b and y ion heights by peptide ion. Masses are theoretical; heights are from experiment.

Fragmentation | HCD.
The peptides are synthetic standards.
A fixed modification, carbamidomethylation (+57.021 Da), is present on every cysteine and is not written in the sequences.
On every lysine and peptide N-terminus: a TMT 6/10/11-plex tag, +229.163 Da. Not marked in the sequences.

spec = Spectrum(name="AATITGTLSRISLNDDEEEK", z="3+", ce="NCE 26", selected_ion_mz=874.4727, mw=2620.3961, ms2=[(301.207, 170, "b1"), (372.244, 130, "b2"), (376.276, 310, "y1"), (473.292, 90, "b3"), (505.318, 170, "y2"), (586.376, 120, "b4"), (601.359, 160, "b10++"), (634.361, 160, "y3"), (657.901, 70, "b11++"), (687.424, 70, "b5"), (763.404, 430, "y4"), (814.980, 70, "b14++"), (845.493, 70, "b7"), (872.494, 999, "b15++"), (878.430, 410, "y5"), (930.007, 929, "b16++"), (967.997, 100, "y15++"), (994.529, 170, "b17++"), (1018.521, 230, "y16++"), (1059.050, 190, "b18++"), (1075.063, 120, "y17++"), (1123.571, 210, "b19++"), (1125.587, 190, "y18++"), (1161.105, 270, "y19++"), (1307.616, 80, "y9"), (1420.700, 40, "y10")])

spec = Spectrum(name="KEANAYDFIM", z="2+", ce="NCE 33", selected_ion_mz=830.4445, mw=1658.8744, ms2=[(263.142, 20, "y2"), (486.798, 80, "b5++"), (568.329, 60, "b6++"), (587.428, 10, "b1"), (625.843, 999, "b7++"), (699.377, 350, "b8++"), (755.919, 70, "b9++"), (901.551, 10, "b4"), (972.588, 10, "b5"), (1250.678, 30, "b7"), (1397.747, 10, "b8")])

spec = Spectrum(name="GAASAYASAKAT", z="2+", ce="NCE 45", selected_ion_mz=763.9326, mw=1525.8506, ms2=[(287.192, 749, "b1"), (358.229, 879, "b2"), (429.266, 689, "b3"), (516.298, 999, "b4"), (548.361, 180, "y3"), (587.335, 889, "b5"), (619.398, 120, "y4"), (668.885, 40, "b10++"), (706.430, 130, "y5"), (750.398, 609, "b6"), (777.467, 60, "y6"), (821.435, 400, "b7"), (908.468, 270, "b8"), (940.530, 50, "y7"), (979.505, 120, "b9")])

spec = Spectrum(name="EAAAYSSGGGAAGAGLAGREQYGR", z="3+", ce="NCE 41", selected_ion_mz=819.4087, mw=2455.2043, ms2=[(175.119, 320, "y1"), (232.140, 80, "y2"), (359.213, 490, "b1"), (395.204, 80, "y3"), (430.250, 430, "b2"), (433.217, 30, "y7++"), (468.736, 20, "y8++"), (501.287, 609, "b3"), (523.262, 190, "y4"), (553.789, 40, "y10++"), (572.324, 999, "b4"), (589.307, 40, "y11++"), (617.818, 50, "y12++"), (652.305, 160, "y5"), (653.337, 90, "y13++"), (688.855, 20, "y14++"), (717.366, 50, "y15++"), (735.387, 500, "b5"), (745.877, 50, "y16++"), (774.387, 70, "y17++"), (817.903, 90, "y18++"), (822.419, 240, "b6"), (861.419, 180, "y19++"), (865.427, 20, "y7"), (909.452, 60, "b7"), (936.465, 30, "y8"), (942.951, 140, "y20++"), (966.473, 80, "b8"), (967.482, 30, "b20++"), (978.470, 130, "y21++"), (1013.988, 110, "y22++"), (1023.494, 60, "b9"), (1031.511, 20, "b21++"), (1049.507, 210, "y23++"), (1080.516, 140, "b10"), (1106.570, 40, "y10"), (1141.554, 100, "b23++"), (1151.553, 300, "b11"), (1222.590, 30, "b12"), (1234.629, 30, "y12"), (1279.612, 20, "b13"), (1305.666, 30, "y13"), (1407.670, 10, "b15"), (1433.724, 20, "y15")])

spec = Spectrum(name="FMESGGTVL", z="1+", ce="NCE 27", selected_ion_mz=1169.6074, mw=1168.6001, ms2=[(377.239, 240, "b1"), (508.279, 230, "b2"), (637.322, 709, "b3"), (724.354, 330, "b4"), (781.375, 270, "b5"), (838.397, 280, "b6"), (939.444, 809, "b7"), (1038.513, 999, "b8")])

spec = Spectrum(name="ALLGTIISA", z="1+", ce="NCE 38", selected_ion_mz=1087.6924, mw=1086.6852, ms2=[(177.087, 20, "y2"), (301.207, 819, "b1"), (414.291, 999, "b2"), (527.375, 470, "b3"), (584.397, 500, "b4"), (685.445, 769, "b5"), (798.529, 230, "b6"), (911.613, 70, "b7"), (998.645, 20, "b8")])

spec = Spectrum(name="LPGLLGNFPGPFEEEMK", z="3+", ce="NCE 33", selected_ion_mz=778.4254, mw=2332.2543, ms2=[(343.254, 280, "b1"), (376.276, 310, "y1"), (497.328, 70, "b3"), (507.316, 320, "y2"), (569.786, 260, "y7++"), (598.297, 60, "y8++"), (610.413, 519, "b4"), (636.359, 270, "y3"), (646.823, 999, "y9++"), (720.358, 110, "y10++"), (723.497, 230, "b5"), (765.401, 330, "y4"), (780.518, 180, "b6"), (1041.629, 420, "b8"), (1138.565, 140, "y7"), (1195.587, 170, "y8"), (1292.639, 460, "y9")])

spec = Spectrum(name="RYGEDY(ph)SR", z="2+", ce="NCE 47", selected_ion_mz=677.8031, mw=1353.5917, ms2=[(175.119, 999, "y1"), (262.151, 190, "y2"), (368.203, 170, "b4++"), (386.271, 190, "b1"), (425.716, 420, "b5++"), (505.181, 519, "y3"), (606.356, 140, "b3"), (620.208, 200, "y4"), (735.399, 190, "b4"), (806.272, 170, "y6"), (850.426, 240, "b5"), (969.335, 140, "y7")])

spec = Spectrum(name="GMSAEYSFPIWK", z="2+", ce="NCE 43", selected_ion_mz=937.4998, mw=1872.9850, ms2=[(287.192, 410, "b1"), (376.276, 639, "y1"), (418.232, 390, "b2"), (505.264, 509, "b3"), (562.355, 729, "y2"), (576.301, 460, "b4"), (675.439, 60, "y3"), (705.344, 999, "b5"), (772.492, 450, "y4"), (868.407, 420, "b6"), (919.560, 60, "y5"), (955.439, 470, "b7"), (1006.592, 40, "y6"), (1102.508, 150, "b8"), (1169.656, 20, "y7"), (1199.560, 30, "b9"), (1298.698, 10, "y8"), (1312.645, 30, "b10")])

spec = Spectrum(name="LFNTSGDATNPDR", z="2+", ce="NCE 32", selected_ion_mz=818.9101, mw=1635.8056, ms2=[(175.119, 789, "y1"), (343.254, 569, "b1"), (387.199, 170, "y3"), (490.323, 250, "b2"), (501.242, 50, "y4"), (602.289, 40, "y5"), (604.366, 150, "b3"), (673.326, 999, "y6"), (705.413, 110, "b4"), (792.445, 90, "b5"), (845.375, 70, "y8"), (849.467, 40, "b6"), (932.407, 140, "y9"), (964.494, 829, "b7"), (1033.454, 130, "y10"), (1035.531, 110, "b8"), (1136.578, 130, "b9"), (1147.497, 260, "y11"), (1250.621, 310, "b10"), (1294.566, 529, "y12"), (1462.701, 390, "b12")])

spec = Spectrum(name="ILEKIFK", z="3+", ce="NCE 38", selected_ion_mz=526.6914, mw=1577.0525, ms2=[(343.254, 579, "b1"), (376.276, 310, "y1"), (456.338, 200, "b2"), (471.823, 350, "b4++"), (497.347, 430, "y4++"), (523.344, 500, "y2"), (528.365, 360, "b5++"), (561.868, 300, "y5++"), (585.381, 220, "b3"), (601.899, 200, "b6++"), (618.410, 999, "y6++"), (636.428, 230, "y3"), (942.639, 20, "b4")])

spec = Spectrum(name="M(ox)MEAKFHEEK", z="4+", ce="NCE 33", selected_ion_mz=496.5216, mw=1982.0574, ms2=[(317.684, 20, "y3++"), (376.276, 500, "y1"), (386.214, 340, "y4++"), (425.920, 30, "y6+++"), (449.599, 270, "y7+++"), (450.575, 280, "b7+++"), (459.748, 110, "y5++"), (492.613, 30, "y8+++"), (493.589, 290, "b8+++"), (505.318, 859, "y2"), (508.246, 40, "b2"), (533.295, 559, "b5++"), (536.604, 40, "b9+++"), (606.830, 719, "b6++"), (634.361, 999, "y3"), (637.289, 140, "b3"), (638.377, 70, "y6++"), (673.895, 30, "y7++"), (675.359, 130, "b7++"), (771.420, 130, "y4")])

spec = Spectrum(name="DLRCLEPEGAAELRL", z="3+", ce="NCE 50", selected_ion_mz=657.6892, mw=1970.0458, ms2=[(132.102, 60, "y1"), (288.203, 779, "y2"), (307.695, 360, "b3++"), (345.197, 999, "b1"), (387.710, 130, "b4++"), (401.287, 310, "y3"), (444.252, 70, "b5++"), (458.281, 290, "b2"), (508.773, 290, "b6++"), (557.300, 90, "b7++"), (599.327, 30, "y11++"), (601.367, 50, "y5"), (614.382, 70, "b3"), (621.821, 180, "b8++"), (650.332, 280, "b9++"), (685.850, 110, "b10++"), (721.369, 40, "b11++"), (757.393, 290, "y13++"), (842.432, 270, "b13++"), (858.468, 60, "y8"), (955.521, 140, "y9"), (1016.540, 40, "b6"), (1084.563, 40, "y10"), (1299.656, 20, "b9")])

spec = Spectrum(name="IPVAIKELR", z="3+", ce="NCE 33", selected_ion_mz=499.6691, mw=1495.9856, ms2=[(175.119, 208, "y1"), (288.203, 666, "y2"), (343.254, 468, "b1"), (479.816, 21, "y6++"), (539.375, 42, "b3"), (540.881, 146, "b6++"), (577.877, 999, "y8++"), (605.402, 968, "b7++"), (610.413, 83, "b4"), (661.944, 198, "b8++")])